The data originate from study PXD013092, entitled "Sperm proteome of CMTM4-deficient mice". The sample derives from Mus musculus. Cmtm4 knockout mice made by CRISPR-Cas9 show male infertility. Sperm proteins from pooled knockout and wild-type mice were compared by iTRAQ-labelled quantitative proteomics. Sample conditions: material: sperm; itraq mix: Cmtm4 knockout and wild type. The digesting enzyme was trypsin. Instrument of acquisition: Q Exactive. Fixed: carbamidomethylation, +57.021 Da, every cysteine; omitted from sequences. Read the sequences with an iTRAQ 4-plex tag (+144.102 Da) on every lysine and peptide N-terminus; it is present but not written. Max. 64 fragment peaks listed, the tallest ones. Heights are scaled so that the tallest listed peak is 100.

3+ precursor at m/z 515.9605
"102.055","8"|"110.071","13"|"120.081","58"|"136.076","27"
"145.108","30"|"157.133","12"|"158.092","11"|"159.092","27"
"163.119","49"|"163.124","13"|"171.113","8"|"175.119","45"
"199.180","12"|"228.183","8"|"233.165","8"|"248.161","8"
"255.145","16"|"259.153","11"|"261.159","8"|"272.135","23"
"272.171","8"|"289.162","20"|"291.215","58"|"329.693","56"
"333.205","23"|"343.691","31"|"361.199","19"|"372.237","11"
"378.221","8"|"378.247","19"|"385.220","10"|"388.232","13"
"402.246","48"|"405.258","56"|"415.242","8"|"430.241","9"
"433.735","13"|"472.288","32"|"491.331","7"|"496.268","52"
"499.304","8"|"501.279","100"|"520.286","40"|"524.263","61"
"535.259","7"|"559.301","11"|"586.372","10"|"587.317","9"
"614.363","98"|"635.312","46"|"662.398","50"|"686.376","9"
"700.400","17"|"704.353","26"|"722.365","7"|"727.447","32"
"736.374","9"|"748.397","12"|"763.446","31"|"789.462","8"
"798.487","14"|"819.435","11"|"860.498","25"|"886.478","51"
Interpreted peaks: 102.06: E immonium, 145.11: tag ion, 259.15: b1, 291.22: y1, 372.24: b2, 388.23: y2-NH3, 405.26: y2, 501.28: b3, 520.29: y3, 586.37: a4, 614.36: b4, 635.31: y4, 727.45: b5, 748.40: y5, 798.49: b6, 819.44: y6
Suggested sequence: NLEILALDDNK (99%)
Chemical formula: C62[13C]6H116N16[15N]2O22; Precursor mass error: -3.7 ppm; Bond coverage: 10 of 10; Protein: Leucine-rich repeat and IQ domain-containing protein 4 (Lrriq4, A6H6A4); Residues: 363-373; Organism: Mus musculus; Observed mass: 1544.860 Da; Residues the ladder does not order: none